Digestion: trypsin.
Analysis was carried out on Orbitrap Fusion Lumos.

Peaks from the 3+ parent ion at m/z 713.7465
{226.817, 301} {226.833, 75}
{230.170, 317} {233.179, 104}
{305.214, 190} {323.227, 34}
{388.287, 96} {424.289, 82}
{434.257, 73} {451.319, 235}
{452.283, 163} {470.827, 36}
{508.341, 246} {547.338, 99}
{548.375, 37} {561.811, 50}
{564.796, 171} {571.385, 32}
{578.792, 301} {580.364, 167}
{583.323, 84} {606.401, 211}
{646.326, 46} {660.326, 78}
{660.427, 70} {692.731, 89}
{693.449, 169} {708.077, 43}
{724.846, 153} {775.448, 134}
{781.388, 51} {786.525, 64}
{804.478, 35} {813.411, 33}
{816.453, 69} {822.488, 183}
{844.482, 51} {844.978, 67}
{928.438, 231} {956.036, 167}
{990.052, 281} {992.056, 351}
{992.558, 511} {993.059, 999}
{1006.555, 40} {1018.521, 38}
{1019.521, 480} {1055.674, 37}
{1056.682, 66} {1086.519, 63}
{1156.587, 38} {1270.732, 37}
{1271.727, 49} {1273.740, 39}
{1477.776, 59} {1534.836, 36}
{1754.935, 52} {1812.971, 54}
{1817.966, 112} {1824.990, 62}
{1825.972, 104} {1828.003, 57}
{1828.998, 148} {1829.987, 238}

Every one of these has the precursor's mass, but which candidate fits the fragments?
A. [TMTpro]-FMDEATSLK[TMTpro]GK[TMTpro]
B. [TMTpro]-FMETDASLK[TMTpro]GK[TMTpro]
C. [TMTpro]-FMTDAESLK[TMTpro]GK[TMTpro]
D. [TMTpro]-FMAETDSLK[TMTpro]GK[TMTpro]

Option B. The b and y ions that match come to 9 for A, 11 for B, 9 for C and 9 for D.

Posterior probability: 99%
Ion assignments:
305.21: tag ion
424.29: a1
451.32: y1
452.28: b1
470.83: y3²⁺
508.34: y2
583.32: b2
606.40: y6²⁺
708.08: parent-NH3³⁺
813.41: b4
816.45: b9²⁺
844.48: y10²⁺
844.98: y10²⁺+i
928.44: b5
1086.52: b7
Likely also present: [TMTpro]-EILDEDHYELEK[TMTpro], 3+, precursor 714.38. Ions: b2 547.34, y2 580.36, b3 660.43, y3 693.45, b4 775.45, y4 822.49, b6 1019.52, b7 1156.59